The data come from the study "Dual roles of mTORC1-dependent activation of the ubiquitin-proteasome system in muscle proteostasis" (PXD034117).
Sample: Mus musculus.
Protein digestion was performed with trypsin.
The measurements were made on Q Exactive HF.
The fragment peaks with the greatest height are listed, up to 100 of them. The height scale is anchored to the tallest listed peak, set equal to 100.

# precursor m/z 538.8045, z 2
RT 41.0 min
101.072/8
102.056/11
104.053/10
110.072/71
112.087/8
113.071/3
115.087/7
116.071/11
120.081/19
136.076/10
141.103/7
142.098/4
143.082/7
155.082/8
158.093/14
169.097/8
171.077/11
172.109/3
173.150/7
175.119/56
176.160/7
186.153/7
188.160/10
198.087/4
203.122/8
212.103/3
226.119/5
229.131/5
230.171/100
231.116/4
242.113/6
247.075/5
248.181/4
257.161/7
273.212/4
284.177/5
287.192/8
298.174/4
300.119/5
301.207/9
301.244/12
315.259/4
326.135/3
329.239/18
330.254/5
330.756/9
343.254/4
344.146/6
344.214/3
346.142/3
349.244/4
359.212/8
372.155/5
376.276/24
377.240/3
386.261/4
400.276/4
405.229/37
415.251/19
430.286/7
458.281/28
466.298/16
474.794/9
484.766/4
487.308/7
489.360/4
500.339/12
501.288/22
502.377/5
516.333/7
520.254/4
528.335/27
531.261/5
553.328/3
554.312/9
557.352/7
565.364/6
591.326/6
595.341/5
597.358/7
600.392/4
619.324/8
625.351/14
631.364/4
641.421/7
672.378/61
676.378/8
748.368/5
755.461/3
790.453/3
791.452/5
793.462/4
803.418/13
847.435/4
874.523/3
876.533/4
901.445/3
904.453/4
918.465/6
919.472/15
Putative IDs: {"(+229.16)-VEVDMVR": "high, 99%"}
Molecular formula: C43[13C]4H82N11[15N]O14S; Monoisotopic mass: 1075.5899 Da; Backbone bonds with an ion: 6 of 6; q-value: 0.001; Residues whose order the peaks leave open: none
Fragment assignments: 102.056 is Imm-E; 104.053 is Imm-M; 112.087 is Imm-R-17; 158.093 is y1-17; 175.119 is y1; 230.171 is tag ion; 257.161 is y2-17; 301.244 is a1; 326.135 is int(EVD-18); 329.239 is b1; 344.146 is int(EVD); 346.142 is int(VDM); 405.229 is y3; 430.286 is a2; 458.281 is b2; 520.254 is y4; 557.352 is b3; 619.324 is y5; 672.378 is b4; 748.368 is y6; 803.418 is b5